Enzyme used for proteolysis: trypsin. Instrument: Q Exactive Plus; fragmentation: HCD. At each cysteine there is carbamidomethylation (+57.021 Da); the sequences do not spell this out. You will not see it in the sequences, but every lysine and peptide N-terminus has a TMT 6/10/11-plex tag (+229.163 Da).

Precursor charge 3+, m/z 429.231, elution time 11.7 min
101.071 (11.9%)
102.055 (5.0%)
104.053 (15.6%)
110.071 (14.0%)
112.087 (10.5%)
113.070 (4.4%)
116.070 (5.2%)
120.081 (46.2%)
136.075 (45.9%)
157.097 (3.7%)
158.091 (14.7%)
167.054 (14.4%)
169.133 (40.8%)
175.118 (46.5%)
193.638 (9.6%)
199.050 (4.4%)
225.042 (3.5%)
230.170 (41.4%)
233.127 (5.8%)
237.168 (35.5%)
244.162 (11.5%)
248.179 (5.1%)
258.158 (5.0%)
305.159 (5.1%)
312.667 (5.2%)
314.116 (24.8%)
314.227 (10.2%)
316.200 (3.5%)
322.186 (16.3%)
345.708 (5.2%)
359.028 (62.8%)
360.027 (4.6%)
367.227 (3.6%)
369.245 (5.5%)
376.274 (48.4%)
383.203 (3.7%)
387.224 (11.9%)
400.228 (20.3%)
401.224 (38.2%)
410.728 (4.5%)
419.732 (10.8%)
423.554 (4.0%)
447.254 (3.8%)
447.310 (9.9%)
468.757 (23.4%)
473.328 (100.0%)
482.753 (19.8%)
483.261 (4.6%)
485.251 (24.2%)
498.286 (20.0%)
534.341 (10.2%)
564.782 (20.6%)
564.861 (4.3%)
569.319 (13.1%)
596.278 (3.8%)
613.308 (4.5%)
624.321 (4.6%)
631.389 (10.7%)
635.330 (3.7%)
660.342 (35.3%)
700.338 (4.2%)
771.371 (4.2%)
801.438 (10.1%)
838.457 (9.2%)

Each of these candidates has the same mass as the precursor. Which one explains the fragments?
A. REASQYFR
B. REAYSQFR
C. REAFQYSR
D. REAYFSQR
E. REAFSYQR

Candidate A. Count the b and y ions that match: 11 for A, 7 for B, 5 for C, 5 for D and 6 for E.

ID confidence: confident
Fragment assignments: 101.071 imm(Q), 102.055 imm(E), 112.087 imm(R-NH3), 120.081 imm(F), 136.075 imm(Y), 158.091 y1-NH3, 175.118 y1, 193.638 b1 2+, 230.170 cleaved tag, 258.158 b2 2+, 305.159 y2-NH3, 322.186 y2, 401.224 b5 2+, 423.554 parent-NH3 3+, 482.753 b6 2+, 485.251 y3, 498.286 b2-NH3, 569.319 b3-NH3, 596.278 y4-NH3, 613.308 y4, 700.338 y5, 771.371 y6, 801.438 b5